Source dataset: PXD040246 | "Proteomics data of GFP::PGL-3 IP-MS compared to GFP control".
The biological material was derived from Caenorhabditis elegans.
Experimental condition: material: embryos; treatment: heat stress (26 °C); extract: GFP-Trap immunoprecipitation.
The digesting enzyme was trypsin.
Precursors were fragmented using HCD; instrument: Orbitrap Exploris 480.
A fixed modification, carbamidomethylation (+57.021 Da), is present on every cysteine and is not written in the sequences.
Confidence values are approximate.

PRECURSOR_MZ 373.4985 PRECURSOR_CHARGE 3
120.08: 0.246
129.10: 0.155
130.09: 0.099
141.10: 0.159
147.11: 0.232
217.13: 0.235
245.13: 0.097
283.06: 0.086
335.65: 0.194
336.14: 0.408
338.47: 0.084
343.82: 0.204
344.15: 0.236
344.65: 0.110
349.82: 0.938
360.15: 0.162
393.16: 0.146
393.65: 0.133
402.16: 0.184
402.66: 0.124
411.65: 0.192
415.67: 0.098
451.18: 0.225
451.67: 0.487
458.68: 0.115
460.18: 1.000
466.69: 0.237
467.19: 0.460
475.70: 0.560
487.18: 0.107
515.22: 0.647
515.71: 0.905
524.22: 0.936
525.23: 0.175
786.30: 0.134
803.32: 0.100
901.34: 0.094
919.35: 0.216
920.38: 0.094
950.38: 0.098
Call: APFDLFENK plus a calcium ion in place of two protons (+37.947 Da), site not determined
Reliability: 90%
Other possibilities: -
Taxon: Caenorhabditis elegans | Neutral mass: 1117.474 Da
Explained peaks: y1 = 147.11, y5++ = 344.65, y6 = 803.32, y6++ = 402.16, y7 = 950.38, y7++ = 475.70, y8++ = 524.22, y8+++ = 349.82, y1-H2O = 129.10, y1-NH3 = 130.09, y5-H2O++ = 335.65, y5-NH3++ = 336.14, y6-NH3 = 786.30, y6-H2O++ = 393.16, y6-NH3++ = 393.65, y7-H2O++ = 466.69, y7-NH3++ = 467.19, y8-H2O++ = 515.22, y8-NH3++ = 515.71, a2 = 141.10, internal PF-CO = 217.13, internal PF = 245.13, internal PFD = 360.15, F immonium = 120.08